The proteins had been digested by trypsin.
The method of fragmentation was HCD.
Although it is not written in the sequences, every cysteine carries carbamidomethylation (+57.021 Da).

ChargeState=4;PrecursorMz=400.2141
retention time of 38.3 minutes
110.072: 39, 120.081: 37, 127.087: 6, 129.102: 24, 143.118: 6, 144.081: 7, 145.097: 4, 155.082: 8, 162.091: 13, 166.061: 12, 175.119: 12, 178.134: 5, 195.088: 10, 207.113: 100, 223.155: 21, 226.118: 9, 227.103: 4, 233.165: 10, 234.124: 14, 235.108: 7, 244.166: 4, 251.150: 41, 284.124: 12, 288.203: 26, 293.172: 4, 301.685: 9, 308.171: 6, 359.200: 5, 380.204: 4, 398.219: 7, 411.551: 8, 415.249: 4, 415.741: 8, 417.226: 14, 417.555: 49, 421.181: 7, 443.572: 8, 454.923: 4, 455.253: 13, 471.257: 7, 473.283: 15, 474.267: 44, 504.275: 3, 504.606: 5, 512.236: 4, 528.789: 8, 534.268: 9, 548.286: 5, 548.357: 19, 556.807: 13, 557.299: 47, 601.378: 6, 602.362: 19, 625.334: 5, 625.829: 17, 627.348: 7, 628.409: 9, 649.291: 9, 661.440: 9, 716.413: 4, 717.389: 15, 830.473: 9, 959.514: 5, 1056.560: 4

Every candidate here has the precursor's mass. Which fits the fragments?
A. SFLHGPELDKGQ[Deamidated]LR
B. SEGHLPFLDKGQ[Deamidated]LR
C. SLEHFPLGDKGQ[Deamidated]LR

Chosen: A (SFLHGPELDKGQ[Deamidated]LR). The matched b and y ions number 18 for A, 10 for B and 8 for C.

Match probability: 99%
Marked peaks: 110.07 is imm H; 120.08 is imm F; 127.09 is int(GP-CO); 155.08 is int(GP); 175.12 is y1; 195.09 is int(HG); 207.11 is a2; 223.16 is int(LH-CO); 227.10 is int(PE); 234.12 is b4-H2O++; 235.11 is b2; 251.15 is int(LH); 284.12 is int(GPE); 288.20 is y2; 293.17 is y5-NH3++; 301.69 is y5++; 308.17 is int(LHG); 359.20 is y6++; 398.22 is int(FLH); 415.74 is y7++; 417.56 is y11+++; 421.18 is int(HGPE); 455.25 is y12+++; 471.26 is y8-H2O++; 474.27 is y4; 504.28 is y13+++; 504.61 is y13+++ isotope; 528.79 is y9++; 557.30 is y10++; 602.36 is y5; 625.83 is y11++; 717.39 is y6; 830.47 is y7; 959.51 is y8; 1056.56 is y9